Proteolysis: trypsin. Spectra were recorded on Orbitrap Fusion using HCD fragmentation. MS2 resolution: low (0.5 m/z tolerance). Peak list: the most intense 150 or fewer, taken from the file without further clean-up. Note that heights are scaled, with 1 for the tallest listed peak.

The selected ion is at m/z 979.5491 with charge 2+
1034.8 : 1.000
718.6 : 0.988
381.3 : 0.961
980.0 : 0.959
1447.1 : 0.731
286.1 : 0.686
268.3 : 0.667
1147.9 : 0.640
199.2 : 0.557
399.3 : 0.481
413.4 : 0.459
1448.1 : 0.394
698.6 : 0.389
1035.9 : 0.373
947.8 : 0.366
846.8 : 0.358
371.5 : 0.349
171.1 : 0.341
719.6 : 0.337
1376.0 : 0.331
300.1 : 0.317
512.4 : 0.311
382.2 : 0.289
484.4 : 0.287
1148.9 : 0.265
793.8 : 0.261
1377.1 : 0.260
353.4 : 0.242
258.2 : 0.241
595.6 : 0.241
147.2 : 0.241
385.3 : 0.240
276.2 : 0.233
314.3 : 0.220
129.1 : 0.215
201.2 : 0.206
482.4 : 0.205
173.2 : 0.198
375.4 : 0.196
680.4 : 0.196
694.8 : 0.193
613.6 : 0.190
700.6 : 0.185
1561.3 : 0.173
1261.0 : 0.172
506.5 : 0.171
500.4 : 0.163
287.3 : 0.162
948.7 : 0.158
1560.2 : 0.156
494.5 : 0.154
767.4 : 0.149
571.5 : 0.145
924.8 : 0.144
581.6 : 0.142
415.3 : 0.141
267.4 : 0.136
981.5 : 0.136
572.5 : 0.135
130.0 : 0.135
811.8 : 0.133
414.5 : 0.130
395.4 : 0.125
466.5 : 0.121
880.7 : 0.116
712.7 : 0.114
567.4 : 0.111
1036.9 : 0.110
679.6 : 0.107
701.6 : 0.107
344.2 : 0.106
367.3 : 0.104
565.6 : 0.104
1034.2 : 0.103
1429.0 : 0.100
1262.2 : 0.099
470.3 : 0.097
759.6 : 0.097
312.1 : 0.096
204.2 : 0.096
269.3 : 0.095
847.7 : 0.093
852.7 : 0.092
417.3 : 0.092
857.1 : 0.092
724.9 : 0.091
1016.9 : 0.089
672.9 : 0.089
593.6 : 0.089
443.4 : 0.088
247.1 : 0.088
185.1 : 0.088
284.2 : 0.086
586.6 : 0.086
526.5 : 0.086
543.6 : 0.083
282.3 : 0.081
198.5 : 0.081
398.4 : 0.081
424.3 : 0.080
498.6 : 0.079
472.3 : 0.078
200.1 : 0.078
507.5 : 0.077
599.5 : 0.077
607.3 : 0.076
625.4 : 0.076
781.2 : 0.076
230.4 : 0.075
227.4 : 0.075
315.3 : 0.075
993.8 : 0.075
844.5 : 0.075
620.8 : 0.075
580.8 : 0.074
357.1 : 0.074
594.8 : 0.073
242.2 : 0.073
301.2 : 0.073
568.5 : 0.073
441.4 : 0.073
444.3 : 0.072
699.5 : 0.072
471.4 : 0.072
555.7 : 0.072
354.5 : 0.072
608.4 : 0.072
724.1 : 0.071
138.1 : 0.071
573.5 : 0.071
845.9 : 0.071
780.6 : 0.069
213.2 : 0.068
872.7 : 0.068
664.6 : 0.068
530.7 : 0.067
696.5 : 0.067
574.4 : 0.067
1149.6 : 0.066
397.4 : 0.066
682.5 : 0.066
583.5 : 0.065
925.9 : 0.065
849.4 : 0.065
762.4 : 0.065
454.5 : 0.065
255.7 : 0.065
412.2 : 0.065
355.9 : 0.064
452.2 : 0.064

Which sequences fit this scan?
  VVSIIADLLSTKPDMVEK: high, 99%

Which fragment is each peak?
147.2 y1 | 199.2 b2 | 268.3 b3-H2O | 276.2 y2 | 286.1 b3 | 371.5 a4 | 375.4 y3 | 399.3 b4 | 494.5 b5-H2O | 506.5 y4 | 507.5 y4 M+1 | 512.4 b5 | 555.7 a6 | 565.6 b6-H2O | 583.5 b6 | 698.6 b7 | 699.5 b7 M+1 | 700.6 y6-H2O | 701.6 y6-H2O M+1 | 718.6 y6 | 719.6 y6 M+1 | 793.8 b8-H2O | 811.8 b8 | 846.8 y7 | 847.7 y7 M+1 | 880.7 y16++ | 924.8 b9 | 925.9 b9 M+1 | 947.8 y8 | 948.7 y8 M+1 | 993.8 b10-H2O | 1034.8 y9 | 1035.9 y9 M+1 | 1147.9 y10 | 1148.9 y10 M+1 | 1261.0 y11 | 1262.2 y11 M+1 | 1376.0 y12 | 1377.1 y12 M+1 | 1447.1 y13 | 1448.1 y13 M+1 | 1560.2 y14 | 1561.3 y14 M+1